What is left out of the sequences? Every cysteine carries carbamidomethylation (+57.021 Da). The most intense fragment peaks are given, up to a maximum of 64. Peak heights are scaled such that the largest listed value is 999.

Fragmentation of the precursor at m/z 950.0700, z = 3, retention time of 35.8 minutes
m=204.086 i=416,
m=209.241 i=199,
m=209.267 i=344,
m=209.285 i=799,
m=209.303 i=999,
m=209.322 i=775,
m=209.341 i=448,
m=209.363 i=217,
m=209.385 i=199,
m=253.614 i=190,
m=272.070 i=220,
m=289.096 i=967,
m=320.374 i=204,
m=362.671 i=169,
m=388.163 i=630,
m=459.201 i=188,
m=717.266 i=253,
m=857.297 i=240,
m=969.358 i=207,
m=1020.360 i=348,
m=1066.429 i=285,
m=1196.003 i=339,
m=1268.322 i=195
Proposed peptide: CQVALEQDTQQNYHIYSSCTCDK (60%)
Neutral mass: 2847.188 Da
Peak assignments: 857.297 [y7] | 1020.360 [y8 +Y] | 289.096 [b2 +CQ] | 388.163 [b3 +V] | 459.201 [b4 +A] | 272.070 [b2-NH3]

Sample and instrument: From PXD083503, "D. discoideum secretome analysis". The sample analysed here came from Dictyostelium discoideum. Experimental condition: material: culture supernatant (secretome); treatment: starvation; time: 6 h; medium: phosphate buffer-sorbitol with 100 µM CaCl2. Protease used: trypsin. The spectra were recorded on Q Exactive.